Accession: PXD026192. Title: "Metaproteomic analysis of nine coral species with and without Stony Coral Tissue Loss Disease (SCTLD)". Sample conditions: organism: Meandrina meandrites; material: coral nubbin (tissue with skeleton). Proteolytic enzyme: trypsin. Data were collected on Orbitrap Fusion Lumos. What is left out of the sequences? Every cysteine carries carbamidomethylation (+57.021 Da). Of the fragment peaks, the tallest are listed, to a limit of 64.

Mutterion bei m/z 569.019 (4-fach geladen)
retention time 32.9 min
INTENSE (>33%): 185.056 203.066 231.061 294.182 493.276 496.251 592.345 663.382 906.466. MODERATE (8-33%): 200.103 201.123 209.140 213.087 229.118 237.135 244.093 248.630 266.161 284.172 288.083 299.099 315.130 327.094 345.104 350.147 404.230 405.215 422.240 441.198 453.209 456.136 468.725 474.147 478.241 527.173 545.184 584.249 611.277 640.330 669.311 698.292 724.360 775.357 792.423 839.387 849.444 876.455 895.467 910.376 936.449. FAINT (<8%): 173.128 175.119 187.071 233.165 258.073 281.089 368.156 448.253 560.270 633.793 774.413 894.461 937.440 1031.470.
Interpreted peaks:
ion	m/z
y3 2+	200.103
a2	209.140
b2	237.135
y4 2+	248.630
y2-H2O	266.161
y2	284.172
PDH internal	350.147
PDLD internal	441.198
b4	453.209
y8 2+	468.725
y4-H2O	478.241
y4	496.251
b10-H2O 2+	560.270
b5	584.249
y5	611.277
b11 2+	633.793
PDKVEA internal	640.330
b12 2+	669.311
b6	698.292
y6	724.360
b14 2+	775.357
y7	839.387
b8	910.376
y8	936.449
ID: HVTDMNPDKVEAPDLDPDHK (prob. 99%)
Mods: none
Chemical formula: C96H149N27O35S
Matched intensity: 30%
Cleavages seen: 13 of 19
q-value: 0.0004
Precursor neutral mass: 2272.047 Da